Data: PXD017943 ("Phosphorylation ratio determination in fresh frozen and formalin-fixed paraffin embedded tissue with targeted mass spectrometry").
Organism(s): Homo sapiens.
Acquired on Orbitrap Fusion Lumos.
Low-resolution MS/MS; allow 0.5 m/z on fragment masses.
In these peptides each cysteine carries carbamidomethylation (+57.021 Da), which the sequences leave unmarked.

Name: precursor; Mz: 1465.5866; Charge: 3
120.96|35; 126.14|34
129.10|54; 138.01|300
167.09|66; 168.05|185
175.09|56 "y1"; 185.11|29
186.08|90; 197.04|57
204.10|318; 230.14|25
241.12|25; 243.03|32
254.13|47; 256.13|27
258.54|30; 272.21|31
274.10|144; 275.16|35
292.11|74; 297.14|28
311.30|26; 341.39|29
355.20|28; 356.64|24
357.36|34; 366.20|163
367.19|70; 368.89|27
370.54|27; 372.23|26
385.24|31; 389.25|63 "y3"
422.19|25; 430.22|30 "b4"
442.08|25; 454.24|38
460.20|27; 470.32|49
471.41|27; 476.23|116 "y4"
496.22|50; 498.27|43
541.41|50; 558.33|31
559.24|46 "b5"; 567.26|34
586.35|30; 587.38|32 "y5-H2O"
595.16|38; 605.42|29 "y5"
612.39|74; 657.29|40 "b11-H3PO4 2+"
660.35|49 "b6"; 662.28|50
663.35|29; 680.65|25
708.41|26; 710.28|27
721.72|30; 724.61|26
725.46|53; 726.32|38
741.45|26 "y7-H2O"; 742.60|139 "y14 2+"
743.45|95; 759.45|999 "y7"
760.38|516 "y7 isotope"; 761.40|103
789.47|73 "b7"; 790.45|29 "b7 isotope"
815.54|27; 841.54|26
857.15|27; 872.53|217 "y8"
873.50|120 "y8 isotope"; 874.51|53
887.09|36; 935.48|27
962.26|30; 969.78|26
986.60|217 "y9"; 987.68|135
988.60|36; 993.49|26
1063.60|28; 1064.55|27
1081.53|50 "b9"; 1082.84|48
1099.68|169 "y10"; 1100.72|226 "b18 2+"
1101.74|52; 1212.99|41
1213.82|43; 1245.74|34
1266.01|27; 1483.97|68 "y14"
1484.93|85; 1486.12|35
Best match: GEKDETEYEYS[Phospho]GSEEEEEENDS[Phospho]GEPSSILNLPGESTLR
ID confidence: tentative
Other candidates: GEKDETEYEYS[Phospho]GS[Phospho]EEEEEENDSGEPSSILNLPGESTLR (speculative); GEKDETEYEYSGS[Phospho]EEEEEENDS[Phospho]GEPSSILNLPGESTLR (speculative)
Source protein: TRAF2 and NCK-interacting protein kinase (TNIK, Q9UKE5)